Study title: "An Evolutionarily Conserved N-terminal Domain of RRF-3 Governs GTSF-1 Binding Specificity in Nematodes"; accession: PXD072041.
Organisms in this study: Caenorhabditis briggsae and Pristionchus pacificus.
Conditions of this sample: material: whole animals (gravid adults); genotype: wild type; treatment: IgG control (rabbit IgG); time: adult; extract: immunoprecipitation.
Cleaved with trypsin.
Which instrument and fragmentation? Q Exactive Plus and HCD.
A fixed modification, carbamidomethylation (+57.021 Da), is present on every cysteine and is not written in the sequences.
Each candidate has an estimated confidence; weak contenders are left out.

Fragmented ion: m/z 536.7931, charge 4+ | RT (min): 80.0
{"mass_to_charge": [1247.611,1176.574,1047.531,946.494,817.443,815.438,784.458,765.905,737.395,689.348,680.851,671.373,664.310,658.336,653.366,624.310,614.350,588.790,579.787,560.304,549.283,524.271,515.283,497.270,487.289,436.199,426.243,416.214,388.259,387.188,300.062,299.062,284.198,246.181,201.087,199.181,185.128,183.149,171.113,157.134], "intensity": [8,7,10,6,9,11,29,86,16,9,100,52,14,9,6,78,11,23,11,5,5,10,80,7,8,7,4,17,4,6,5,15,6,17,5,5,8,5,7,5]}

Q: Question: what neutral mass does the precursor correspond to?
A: Neutral mass = 4 × (m/z − 1.00728) = 2143.143 Da.

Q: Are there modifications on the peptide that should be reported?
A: No.

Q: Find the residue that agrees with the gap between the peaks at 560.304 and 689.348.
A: The residue mass of glutamate (E) is 129.043, which matches the gap of 129.044.

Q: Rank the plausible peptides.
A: KTDAVVGILAETEKEANEVK
Est. probability: 99%

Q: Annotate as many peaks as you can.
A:
ion	m/z
int. LA-CO	157.134
int. AV	171.113
int. LA	185.128
int. AE	201.087
y2	246.181
int. GIL	284.198
int. EKE	387.188
b4	416.214
a5	487.289
b5-H2O	497.270
b5	515.283
y9^2+	524.271
y5	560.304
y10-H2O^2+	579.787
y10^2+	588.790
b6	614.350
y11^2+	624.310
b7-H2O	653.366
b7	671.373
y12^2+	680.851
y6	689.348
y13^2+	737.395
y14^2+	765.905
b8	784.458
y15^2+	815.438
y7	817.443
y9	1047.531
y10	1176.574
y11	1247.611

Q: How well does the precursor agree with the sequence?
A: Calculated m/z: 536.7916; error: +2.8 ppm.

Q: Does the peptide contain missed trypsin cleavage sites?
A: Cleavage was missed after K1 and K14, for a total of 2.

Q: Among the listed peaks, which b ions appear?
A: b4, b5, b6, b7 and b8.